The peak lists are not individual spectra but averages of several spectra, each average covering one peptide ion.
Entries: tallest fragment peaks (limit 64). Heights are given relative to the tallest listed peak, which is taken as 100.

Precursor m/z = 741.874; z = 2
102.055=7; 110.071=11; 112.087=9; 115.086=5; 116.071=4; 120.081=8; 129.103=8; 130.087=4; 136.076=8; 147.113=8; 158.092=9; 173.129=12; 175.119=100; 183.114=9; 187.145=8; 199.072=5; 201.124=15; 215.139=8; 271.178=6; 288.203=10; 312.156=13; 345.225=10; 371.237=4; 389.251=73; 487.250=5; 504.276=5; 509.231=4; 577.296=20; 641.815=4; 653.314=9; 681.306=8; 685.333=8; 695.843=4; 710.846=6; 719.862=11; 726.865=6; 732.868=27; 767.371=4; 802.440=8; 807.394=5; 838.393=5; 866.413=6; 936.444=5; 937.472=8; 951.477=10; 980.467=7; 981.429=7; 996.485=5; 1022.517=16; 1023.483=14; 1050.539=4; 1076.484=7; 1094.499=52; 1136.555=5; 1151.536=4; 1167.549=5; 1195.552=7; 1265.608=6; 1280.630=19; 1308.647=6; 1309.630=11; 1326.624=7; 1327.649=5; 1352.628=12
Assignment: ISELSEGQIDTLR + a sodium ion in place of a proton (+21.982 Da) (site open)
Probability correct: 0.99
Alternative assignments: nothing close
Source protein: Small ribosomal subunit protein uS13 (rpsM, P0A7S9); Location: 45-57
What each peak is:
* 175.119 = y1
* 389.251 = y3
* 1094.499 = b10
* 732.868 = precursor-H2O^2+
* 1280.630 = a12
* 201.124 = b2
* 1352.628 = y12-NH3
* 173.129 = a2
* 288.203 = y2
* 183.114 = b2-H2O
* 653.314 = a6
* 112.087 = imm(R-NH3)
* 158.092 = y1-NH3
* 802.440 = y7
* 681.306 = b6
* 215.139 = TL internal
* 187.145 = TL-CO internal
* 685.333 = y12^2+
* 1195.552 = b11
* 102.055 = imm(E)
* 1076.484 = b10-H2O
* 1308.647 = b12
* 271.178 = y2-NH3
* 1265.608 = y11-NH3
* 1167.549 = a11
* 504.276 = y4
* 487.250 = y4-NH3
* 641.815 = y11^2+
* 371.237 = y3-H2O

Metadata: Taxonomy: Escherichia coli. Which fragmentation method? HCD.